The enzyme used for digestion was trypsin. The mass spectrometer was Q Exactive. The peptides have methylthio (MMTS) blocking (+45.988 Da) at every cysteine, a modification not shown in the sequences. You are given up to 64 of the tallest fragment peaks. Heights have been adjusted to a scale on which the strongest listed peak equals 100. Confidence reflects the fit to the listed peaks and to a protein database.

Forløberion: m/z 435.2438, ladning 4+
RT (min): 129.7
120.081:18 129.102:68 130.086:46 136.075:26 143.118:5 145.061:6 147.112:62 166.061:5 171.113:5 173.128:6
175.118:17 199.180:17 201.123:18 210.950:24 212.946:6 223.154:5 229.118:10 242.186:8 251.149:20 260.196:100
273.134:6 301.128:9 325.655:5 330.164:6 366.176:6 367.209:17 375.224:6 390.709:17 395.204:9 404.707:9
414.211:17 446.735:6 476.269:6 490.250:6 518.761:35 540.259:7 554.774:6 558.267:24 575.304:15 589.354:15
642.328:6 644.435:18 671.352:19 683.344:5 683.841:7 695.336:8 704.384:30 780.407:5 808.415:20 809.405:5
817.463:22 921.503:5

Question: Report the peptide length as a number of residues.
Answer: 15 amino acid residues.

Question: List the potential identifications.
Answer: LGSLHYIHLDLTDLK
Conf.: very strong, 98%

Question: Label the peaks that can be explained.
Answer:
147.112	y1+ +K
260.196	y2+ +L
375.224	y3+ +D
476.269	y4+ +T
589.354	y5+ +L
704.384	y6+ +D
817.463	y7+ +L
171.113	b2+ +LG
671.352	b6+
921.503	b8+ +IH
575.304	b10++ +LD
129.102	y1-H2O+
130.086	y1-NH3+
242.186	y2-H2O+
143.118	a2+
145.061	int GS
173.128	int SL-CO
201.123	int SL
223.154	int LH-CO
229.118	int LD
251.149	int LH
273.134	int HY-CO
301.128	int HY
330.164	int DLT
366.176	int HLD
395.204	int GSLH
414.211	int LHY
136.075	imm Y

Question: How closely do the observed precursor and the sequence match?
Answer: Calc. m/z 435.2438, error 0.0 ppm.

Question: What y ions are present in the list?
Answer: y1, y2, y3, y4, y5, y6 and y7.

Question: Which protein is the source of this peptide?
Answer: Probable oxidoreductase ENV9 (ENV9, Q08651), residues 88 to 102.